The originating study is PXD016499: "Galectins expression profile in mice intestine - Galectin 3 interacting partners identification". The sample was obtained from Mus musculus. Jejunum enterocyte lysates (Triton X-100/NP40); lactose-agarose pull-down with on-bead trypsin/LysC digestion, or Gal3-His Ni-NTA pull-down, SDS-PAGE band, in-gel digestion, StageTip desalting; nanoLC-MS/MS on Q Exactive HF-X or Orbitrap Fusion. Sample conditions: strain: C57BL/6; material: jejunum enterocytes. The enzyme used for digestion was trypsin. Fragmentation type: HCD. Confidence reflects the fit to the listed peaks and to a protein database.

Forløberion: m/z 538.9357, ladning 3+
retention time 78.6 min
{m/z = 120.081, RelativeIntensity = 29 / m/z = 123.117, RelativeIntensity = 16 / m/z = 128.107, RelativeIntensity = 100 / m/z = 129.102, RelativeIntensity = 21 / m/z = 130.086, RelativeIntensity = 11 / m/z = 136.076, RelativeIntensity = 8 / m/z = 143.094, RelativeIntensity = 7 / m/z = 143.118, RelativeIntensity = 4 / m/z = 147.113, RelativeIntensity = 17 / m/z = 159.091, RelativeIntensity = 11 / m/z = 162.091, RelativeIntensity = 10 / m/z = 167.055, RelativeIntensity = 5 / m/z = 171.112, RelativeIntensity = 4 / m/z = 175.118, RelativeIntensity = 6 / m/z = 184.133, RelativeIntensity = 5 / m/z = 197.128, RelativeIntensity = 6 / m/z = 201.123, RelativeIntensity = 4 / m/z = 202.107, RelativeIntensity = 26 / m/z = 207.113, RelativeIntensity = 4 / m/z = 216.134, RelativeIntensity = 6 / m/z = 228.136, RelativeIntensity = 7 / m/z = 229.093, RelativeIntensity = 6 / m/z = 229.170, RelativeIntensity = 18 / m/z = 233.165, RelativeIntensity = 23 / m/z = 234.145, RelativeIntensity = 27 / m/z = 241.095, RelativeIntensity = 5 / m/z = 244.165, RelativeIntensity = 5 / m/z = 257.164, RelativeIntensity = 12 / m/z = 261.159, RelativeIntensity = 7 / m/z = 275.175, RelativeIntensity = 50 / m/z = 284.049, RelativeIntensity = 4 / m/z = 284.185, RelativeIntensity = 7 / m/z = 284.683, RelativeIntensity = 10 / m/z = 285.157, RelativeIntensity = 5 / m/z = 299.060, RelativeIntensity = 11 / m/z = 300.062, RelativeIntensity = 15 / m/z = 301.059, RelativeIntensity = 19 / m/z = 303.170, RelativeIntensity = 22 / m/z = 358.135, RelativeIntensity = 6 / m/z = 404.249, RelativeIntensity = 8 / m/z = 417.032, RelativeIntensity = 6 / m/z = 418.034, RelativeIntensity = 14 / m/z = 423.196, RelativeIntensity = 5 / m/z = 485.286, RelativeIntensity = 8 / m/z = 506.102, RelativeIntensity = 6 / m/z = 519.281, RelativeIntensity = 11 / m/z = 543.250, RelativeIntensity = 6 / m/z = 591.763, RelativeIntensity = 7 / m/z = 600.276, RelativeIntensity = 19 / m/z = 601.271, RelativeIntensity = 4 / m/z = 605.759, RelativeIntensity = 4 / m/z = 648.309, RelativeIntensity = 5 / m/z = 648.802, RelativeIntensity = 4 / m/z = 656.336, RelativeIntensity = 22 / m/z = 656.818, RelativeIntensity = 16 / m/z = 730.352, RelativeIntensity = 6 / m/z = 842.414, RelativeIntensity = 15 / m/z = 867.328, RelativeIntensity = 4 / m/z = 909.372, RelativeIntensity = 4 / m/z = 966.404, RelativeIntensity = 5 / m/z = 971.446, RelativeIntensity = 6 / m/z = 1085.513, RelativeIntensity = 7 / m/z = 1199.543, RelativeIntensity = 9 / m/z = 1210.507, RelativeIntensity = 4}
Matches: {"[Acetyl]-LFINNEWHDAVSK": "80%"}
Precursor neutral mass: 1613.785 Da
Peak labels: 128.107 a1 | 275.175 a2 | 120.081 Imm-F | 234.145 y2 | 233.165 int(FI-CO) | 303.170 b2 | 656.336 y6 | 129.102 y1-H2O | 600.276 y10++ | 147.113 y1 | 656.818 y11++ | 842.414 y7 | 130.086 y1-NH3 | 159.091 Imm-W | 519.281 y5 | 1199.543 y10 | 404.249 y4 | 591.763 y10-NH3++ | 228.136 int(IN) | 261.159 int(FI) | 216.134 y2-H2O | 358.135 int(NNE) | 229.093 int(NN) | 543.250 y9++ | 730.352 y12++ | 648.309 y11-NH3++ | 423.196 int(HDAV) | 285.157 b2-H2O | 143.118 int(AV-CO) | 171.112 int(AV)